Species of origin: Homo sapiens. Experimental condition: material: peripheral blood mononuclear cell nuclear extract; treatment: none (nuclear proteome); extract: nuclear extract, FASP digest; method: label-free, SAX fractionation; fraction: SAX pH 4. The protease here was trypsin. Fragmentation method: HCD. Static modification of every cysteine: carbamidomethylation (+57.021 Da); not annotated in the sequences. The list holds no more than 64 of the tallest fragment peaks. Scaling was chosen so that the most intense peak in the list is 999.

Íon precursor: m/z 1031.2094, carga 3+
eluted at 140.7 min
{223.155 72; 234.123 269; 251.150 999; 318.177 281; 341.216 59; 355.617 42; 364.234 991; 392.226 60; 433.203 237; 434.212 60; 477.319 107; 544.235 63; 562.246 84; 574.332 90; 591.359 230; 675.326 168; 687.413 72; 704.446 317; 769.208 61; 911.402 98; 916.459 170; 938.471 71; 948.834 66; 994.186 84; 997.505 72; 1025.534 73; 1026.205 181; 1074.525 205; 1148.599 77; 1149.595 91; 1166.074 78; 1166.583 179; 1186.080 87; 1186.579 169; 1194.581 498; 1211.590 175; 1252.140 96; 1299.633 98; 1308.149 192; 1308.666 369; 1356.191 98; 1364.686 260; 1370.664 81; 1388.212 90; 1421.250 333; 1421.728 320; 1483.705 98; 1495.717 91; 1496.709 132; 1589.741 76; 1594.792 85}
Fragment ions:
* 318.177 = y3 +GNK
* 433.203 = y4 +N(deam)
* 562.246 = y5 +E
* 675.326 = y6 +L
* 1074.525 = y10
* 1211.590 = y11 +H
* 1495.717 = y13 +HF
* 1594.792 = y14 +V
* 1166.074 = y21²⁺
* 1194.581 = y22²⁺ +G
* 1308.149 = y24²⁺ +NI
* 1364.686 = y25²⁺ +L
* 1421.250 = y26²⁺ +L
* 251.150 = b2 +LH
* 364.234 = b3 +L
* 477.319 = b4 +L
* 591.359 = b5 +N
* 704.446 = b6 +I
* 1148.599 = b11
* 544.235 = y5-H2O
* 1186.080 = y22-NH3²⁺
* 1299.633 = y24-NH3²⁺
* 1356.191 = y25-NH3²⁺
* 574.332 = b5-NH3
* 687.413 = b6-NH3
* 223.155 = a2
* 1025.534 = p-NH3³⁺
* 341.216 = int. LLN
* 1149.595 = b11 13C
* 1166.583 = y21²⁺ 13C
* 1186.579 = y22-NH3²⁺ 13C
* 1496.709 = y13 13C
Putative peptide: LHLLNIGGSQDIHVVHFHGQTLLEN(deam)GNK
Confidence: very high, 98%
Modified residues: deamidation on N25
Mass error: +2.1 ppm
Matched intensity: 74%
Bond coverage: 15 of 27
Protein match: Coagulation factor V (F5, P12259)
Residues: 1828-1855
Species: Homo sapiens
Neutral mass: 3090.606 Da
Order taken from the database: L1-H2, G8-D11, I12-V14, H16-F17, G19-L22, G26-K28